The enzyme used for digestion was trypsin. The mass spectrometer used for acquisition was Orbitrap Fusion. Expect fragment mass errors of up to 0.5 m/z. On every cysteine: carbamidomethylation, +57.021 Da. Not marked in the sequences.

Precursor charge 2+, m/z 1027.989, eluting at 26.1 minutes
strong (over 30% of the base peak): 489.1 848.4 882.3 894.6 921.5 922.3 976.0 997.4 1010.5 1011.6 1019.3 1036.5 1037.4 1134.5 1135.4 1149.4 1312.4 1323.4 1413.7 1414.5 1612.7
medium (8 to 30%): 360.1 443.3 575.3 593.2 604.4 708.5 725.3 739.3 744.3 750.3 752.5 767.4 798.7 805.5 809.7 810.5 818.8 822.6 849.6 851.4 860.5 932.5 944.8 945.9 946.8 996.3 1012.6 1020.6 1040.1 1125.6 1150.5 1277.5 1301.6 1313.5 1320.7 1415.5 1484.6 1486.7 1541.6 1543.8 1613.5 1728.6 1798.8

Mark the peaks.
y6 (708.5) | y7 (822.6) | y8 (921.5) | y9 (1036.5) | y10 (1149.4) | y10++ (575.3) | y11 (1312.4) | y12 (1413.7) | y13 (1484.6) | y14 (1541.6) | y15 (1612.7) | y17 (1798.8) | b4 (443.3) | b11 (1134.5) | b8-H2O (725.3) | parent-H2O++ (1019.3) | y8 isotope (922.3) | b11 isotope (1135.4) | y10 isotope (1150.5) | y11 isotope (1313.5) | y15 isotope (1613.5)

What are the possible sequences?
KQADAGATYIDVNCGNMVK
Est. probability: 99%

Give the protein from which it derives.
Methyltransferase-II (A0A191T864), residues 34 to 52 (not unique: other genes encoding it, 3).